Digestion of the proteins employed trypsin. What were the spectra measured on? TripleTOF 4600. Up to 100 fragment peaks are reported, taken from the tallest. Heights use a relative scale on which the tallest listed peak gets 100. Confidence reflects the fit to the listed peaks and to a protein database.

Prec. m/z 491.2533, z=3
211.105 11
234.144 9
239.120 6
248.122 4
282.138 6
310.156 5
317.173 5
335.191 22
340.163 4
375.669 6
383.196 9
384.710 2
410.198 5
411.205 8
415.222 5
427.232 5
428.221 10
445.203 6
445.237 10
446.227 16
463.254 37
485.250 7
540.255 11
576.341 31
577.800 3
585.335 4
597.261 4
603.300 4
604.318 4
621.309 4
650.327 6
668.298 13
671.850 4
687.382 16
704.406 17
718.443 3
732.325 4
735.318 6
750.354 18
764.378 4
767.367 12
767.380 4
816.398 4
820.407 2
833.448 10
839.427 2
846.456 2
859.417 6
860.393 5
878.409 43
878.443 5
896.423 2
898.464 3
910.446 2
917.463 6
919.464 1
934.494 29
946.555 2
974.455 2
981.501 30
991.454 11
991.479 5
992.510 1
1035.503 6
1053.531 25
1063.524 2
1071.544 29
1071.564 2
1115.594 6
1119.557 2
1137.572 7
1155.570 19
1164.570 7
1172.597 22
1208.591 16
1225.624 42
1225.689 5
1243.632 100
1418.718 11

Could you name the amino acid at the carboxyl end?
K (lysine).

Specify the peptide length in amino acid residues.
Length: 13 residues.

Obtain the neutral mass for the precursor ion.
Result 1470.738 Da; calc: (m/z − 1.00728) × 3.

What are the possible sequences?
1. EVATHTEQIQTSK (confidence 99%)

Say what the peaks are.
211.11: b2-H2O
234.14: y2
335.19: y3
340.16: THT internal
375.67: b7-H2O++
383.20: b4-H2O
445.24: y4-H2O
446.23: y4-NH3
463.25: y4
485.25: precursor-H2O+++
576.34: y5
577.80: y10-H2O++
621.31: b6-H2O
671.85: y12++
687.38: y6-NH3
704.41: y6
750.35: b7-H2O
816.40: y7-NH3
833.45: y7
878.41: b8-H2O
896.42: b8
917.46: y8-NH3
934.49: y8
991.48: b9-H2O
1053.53: y9-H2O
1071.54: y9
1119.56: b10-H2O
1137.57: b10
1155.57: y10-NH3
1172.60: y10
1225.62: y11-H2O
1243.63: y11